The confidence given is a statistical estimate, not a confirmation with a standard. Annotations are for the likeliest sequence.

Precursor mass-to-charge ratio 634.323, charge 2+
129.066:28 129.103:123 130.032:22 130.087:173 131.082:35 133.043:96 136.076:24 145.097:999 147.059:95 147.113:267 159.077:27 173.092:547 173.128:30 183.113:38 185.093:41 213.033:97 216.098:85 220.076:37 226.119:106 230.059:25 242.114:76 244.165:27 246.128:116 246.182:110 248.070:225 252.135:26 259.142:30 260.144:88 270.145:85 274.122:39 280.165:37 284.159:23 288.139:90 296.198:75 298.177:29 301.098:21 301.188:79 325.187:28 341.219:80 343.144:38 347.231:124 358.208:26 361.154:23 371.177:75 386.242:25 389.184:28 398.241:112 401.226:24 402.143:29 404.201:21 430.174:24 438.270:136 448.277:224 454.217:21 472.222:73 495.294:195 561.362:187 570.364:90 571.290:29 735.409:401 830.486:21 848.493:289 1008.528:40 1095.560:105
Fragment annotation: 147.113: y1+ | 246.182: y2+ | 347.231: y3+ | 448.277: y4+ | 561.362: y5+ | 735.409: y6+ | 848.493: y7+ | 1008.528: y8+ | 1095.560: y9+ | 173.092: b2+ | 129.103: y1-H2O+ | 130.087: y1-NH3+ | 830.486: y7-H2O+ | 242.114: b3-H2O+ | 402.143: b4-H2O+ | 145.097: a2+ | 131.082: internal AS-CO | 159.077: internal AS | 220.076: internal SC(+57.02)-CO | 230.059: internal SC(+57.02)-H2O | 246.128: internal C(+57.02)L-CO | 248.070: internal SC(+57.02) | 260.144: internal LC(+71.04)-CO | 274.122: internal C(+57.02)L | 288.139: internal LC(+71.04) | 343.144: internal SC(+57.02)L-H2O | 361.154: internal SC(+57.02)L | 371.177: internal C(+71.04)LT-H2O | 389.184: internal C(+71.04)LT | 401.226: internal LC(+71.04)L | 133.043: C(cam) immonium
First choice: TASC(+57.02)LC(+71.04)LTTVK (90%)
PTMs: carbamidomethylation on C4 and propionamide on C6; Cleavages seen: 9 of 10; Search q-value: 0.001; Measured neutral mass: 1266.631 Da; Residues whose order the peaks leave open: T1-A2

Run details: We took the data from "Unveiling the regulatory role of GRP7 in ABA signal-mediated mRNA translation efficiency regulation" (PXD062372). The biological material was derived from Arabidopsis thaliana. Experimental condition: material: seedlings, 3 days old; strain: Col-0; genotype: pACTIN2::FLAG-eL18y transgenic; extract: anti-FLAG immunoprecipitate; method: in-gel digest, nanoLC-MS/MS Q Exactive. Enzymatic digestion was performed using trypsin. The data were collected using HCD fragmentation.